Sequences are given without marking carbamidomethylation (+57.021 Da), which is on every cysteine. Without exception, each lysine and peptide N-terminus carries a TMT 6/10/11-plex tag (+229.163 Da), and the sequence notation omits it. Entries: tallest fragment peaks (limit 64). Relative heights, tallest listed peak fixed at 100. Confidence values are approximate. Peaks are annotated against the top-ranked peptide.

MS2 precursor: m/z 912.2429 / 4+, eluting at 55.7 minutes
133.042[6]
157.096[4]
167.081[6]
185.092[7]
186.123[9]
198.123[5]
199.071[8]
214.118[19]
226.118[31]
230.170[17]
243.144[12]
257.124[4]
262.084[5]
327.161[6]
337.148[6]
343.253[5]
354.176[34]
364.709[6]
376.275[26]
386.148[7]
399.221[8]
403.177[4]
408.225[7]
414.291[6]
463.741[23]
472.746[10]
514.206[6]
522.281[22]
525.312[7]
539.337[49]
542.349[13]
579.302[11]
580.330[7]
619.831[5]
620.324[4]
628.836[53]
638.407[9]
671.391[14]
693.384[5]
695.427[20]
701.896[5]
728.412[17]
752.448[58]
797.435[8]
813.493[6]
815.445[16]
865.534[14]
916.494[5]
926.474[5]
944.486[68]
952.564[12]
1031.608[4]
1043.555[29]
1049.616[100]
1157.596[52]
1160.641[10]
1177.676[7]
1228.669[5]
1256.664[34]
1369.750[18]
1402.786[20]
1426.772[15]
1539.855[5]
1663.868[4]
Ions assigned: 376.28 = y1 +K, 539.34 = y2 +Y, 638.41 = y3 +V, 695.43 = y4 +G, 752.45 = y5 +G, 865.53 = y6 +L, 952.56 = y7 +S, 1049.62 = y8 +P, 525.31 = y8^2+, 1177.68 = y9 +Q, 1402.79 = y11 +PQ, 701.90 = y11^2+, 1663.87 = y13 +TC, 343.25 = b1 +L, 414.29 = b2 +A, 542.35 = b3 +Q, 671.39 = b4 +E, 728.41 = b5 +G, 815.45 = b6 +S, 944.49 = b7 +E, 1043.56 = b8 +V, 1157.60 = b9 +N, 1256.66 = b10 +V, 1369.75 = b11 +I, 1426.77 = b12 +G, 1539.86 = b13 +I, 1031.61 = y8-H2O, 1160.64 = y9-NH3, 580.33 = y9-H2O^2+, 693.38 = y11-NH3^2+, 797.44 = b6-H2O, 926.47 = b7-H2O, 916.49 = a7, 1228.67 = a10, 157.10 = int GV, 167.08 = int PS-H2O, 185.09 = int PS, 186.12 = int VN-CO, 198.12 = int PQ-CO, 214.12 = int VN, 226.12 = int PQ, 257.12 = int QQ, 262.08 = int TC, 354.18 = int PQQ, 386.15 = int CPQ, 514.21 = int CPQQ, 133.04 = immonium C(cam), 230.17 = whole tag
Best hit: LAQEGSEVNVIGIGTSVVTCPQQPSLGGVYK
Confidence in the match: 99%
Mods: only the fixed ones; Calculated monoisotopic mass: 3644.9489 Da; Precursor error: -1.8 ppm; Protein match: Nicotinate phosphoribosyltransferase (NAPRT, Q6XQN6); Taxon: Homo sapiens; Stretches of unproven order: G14-V18, T19-C20, P21-Q22

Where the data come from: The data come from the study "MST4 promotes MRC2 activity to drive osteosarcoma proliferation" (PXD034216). The sample under study is from Homo sapiens. Recorded for this sample: strain: SaOS-2; material: osteosarcoma cells; tmt mix: MST4 overexpression and empty vector control, three replicates each. Protease used: trypsin. Instrument: Orbitrap Fusion, HCD.